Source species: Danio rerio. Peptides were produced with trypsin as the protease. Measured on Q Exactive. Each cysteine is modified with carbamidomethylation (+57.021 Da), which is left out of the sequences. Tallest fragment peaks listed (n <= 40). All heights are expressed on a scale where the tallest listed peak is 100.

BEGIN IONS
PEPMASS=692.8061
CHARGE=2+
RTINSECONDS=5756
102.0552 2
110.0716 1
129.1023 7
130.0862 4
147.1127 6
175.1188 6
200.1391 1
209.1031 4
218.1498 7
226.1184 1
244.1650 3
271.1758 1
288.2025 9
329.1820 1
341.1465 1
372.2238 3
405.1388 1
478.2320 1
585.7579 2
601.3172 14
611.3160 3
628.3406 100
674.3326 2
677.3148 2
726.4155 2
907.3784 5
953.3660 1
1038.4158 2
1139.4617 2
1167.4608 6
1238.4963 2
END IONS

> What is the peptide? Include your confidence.
- VDEERYDMEAK (prob. 99%)

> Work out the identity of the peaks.
- Imm-E, 102.0552
- y1-H2O, 129.1023
- y1-NH3, 130.0862
- y1, 147.1127
- y2-H2O, 200.1391
- y2, 218.1498
- y3-H2O, 329.1820
- y4, 478.2320
- y9++, 585.7579
- b7, 907.3784
- b8, 1038.4158
- a9, 1139.4617
- b9, 1167.4608
- b10, 1238.4963

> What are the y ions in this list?
y1, y2, y4 and y9.

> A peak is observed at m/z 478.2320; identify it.
The signal at m/z 478.2320 is annotated y4: the last 4 residues (MEAK), charge 1+.

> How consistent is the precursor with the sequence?
Referenced to the computed m/z of 692.8061, the error is 0.0 ppm.